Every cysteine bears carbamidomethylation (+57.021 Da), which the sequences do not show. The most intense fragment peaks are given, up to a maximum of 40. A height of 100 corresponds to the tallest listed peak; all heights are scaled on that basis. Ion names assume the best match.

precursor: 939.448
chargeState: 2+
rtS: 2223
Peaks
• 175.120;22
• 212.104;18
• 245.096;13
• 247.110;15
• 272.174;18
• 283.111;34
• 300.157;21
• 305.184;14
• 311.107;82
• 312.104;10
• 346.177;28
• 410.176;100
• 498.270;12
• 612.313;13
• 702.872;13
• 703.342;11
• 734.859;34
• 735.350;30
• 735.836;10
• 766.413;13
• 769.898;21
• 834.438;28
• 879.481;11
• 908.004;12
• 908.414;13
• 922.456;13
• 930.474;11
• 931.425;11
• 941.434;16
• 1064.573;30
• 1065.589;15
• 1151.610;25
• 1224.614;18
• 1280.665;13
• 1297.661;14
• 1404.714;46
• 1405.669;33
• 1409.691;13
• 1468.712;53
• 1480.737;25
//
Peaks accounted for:
m/z 247.110: b2-CH4SO
m/z 283.111: a2
m/z 305.184: y3
m/z 311.107: b2
m/z 346.177: b3-CH4SO
m/z 410.176: b3
m/z 734.859: y13++
m/z 766.413: y7
m/z 1224.614: y11
m/z 1404.714: y13-CH4SO
m/z 1468.712: y13
Proposed sequence: M[+15.9949]YVPM[+15.9949]TEDIYNAISAK
ID confidence: probable, 90%
Runners-up: nothing close
Elemental formula: C82H128N18O28S2
Monoisotopic mass: 1876.8587 Da
Cleavages seen: 5 of 15
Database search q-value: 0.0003
Organism: Homo sapiens
Stretches of unproven order: M1-Y2, P4-M5, T6-I9, Y10-I13, S14-K16

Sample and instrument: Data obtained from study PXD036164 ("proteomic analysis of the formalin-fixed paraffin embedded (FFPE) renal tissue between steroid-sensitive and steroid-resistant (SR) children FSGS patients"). The material is from Homo sapiens. Sample conditions: material: kidney biopsy, formalin-fixed paraffin-embedded; clinical group: focal segmental glomerulosclerosis (children). Digested with trypsin. Fragmentation was carried out by HCD, with Q Exactive HF as the instrument.